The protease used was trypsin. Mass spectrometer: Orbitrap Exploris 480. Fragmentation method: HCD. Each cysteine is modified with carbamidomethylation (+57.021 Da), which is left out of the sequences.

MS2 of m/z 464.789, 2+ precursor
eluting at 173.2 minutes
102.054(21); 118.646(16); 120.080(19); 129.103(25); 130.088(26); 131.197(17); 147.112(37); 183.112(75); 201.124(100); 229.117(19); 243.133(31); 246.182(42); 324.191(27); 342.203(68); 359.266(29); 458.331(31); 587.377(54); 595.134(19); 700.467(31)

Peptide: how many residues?
Number of residues: 8.

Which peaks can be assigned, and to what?
y1 (147.112), y2 (246.182), y3 (359.266), y4 (458.331), y5 (587.377), y6 (700.467), b2 (229.117), b3 (342.203), y1-H2O (129.103), y1-NH3 (130.088), b3-H2O (324.191), a1 (102.054), a2 (201.124), int IE (243.133)

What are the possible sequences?
  EVIEVLVK (almost certain)

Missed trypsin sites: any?
The peptide contains none.